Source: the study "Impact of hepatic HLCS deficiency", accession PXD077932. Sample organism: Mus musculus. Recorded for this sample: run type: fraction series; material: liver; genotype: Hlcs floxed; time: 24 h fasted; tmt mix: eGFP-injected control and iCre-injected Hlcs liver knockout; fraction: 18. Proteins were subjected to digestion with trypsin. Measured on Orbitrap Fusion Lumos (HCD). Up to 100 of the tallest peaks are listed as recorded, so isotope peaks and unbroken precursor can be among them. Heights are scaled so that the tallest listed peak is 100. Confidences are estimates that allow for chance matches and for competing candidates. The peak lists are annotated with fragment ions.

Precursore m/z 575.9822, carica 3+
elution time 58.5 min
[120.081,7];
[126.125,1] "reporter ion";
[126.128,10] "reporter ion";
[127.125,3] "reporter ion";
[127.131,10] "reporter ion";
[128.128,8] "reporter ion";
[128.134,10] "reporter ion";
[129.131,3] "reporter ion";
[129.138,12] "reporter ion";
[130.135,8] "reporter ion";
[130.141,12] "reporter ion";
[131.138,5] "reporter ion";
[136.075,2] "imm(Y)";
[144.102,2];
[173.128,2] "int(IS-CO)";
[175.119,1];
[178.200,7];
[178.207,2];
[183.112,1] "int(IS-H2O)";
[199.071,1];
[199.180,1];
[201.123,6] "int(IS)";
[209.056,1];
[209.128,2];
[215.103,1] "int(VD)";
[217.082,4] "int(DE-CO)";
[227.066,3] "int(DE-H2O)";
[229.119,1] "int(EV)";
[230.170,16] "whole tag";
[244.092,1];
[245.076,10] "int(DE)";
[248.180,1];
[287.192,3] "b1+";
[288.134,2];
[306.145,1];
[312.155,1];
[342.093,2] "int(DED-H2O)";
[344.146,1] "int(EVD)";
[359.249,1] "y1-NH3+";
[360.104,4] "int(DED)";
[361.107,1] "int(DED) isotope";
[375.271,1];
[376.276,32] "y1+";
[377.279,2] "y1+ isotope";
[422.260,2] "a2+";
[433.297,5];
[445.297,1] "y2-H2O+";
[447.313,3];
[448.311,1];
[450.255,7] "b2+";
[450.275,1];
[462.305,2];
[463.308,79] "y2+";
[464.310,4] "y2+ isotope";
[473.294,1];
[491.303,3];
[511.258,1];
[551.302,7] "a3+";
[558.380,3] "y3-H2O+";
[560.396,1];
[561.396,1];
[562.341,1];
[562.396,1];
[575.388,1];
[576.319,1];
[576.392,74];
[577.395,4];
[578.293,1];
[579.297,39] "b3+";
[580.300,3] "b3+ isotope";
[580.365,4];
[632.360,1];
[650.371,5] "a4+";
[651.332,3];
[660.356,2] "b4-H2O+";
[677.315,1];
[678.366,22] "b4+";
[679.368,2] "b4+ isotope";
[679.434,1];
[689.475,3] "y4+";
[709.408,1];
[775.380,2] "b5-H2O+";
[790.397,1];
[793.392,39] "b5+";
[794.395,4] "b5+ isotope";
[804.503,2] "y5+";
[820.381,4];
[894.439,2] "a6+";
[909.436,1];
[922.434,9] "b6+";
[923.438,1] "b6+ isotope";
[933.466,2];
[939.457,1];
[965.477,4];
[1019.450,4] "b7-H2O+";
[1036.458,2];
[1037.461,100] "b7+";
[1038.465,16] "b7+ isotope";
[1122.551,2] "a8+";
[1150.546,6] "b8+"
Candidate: [TMT6plex]-GYEVDEDIISK[TMT6plex]
Certainty: 99%
Chemical formula: C71[13C]8H126N14[15N]2O26
Theoretical neutral mass: 1724.9238 Da
Error: +0.5 ppm
Share of listed intensity explained: 77%
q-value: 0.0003
Observed mass: 1724.925 Da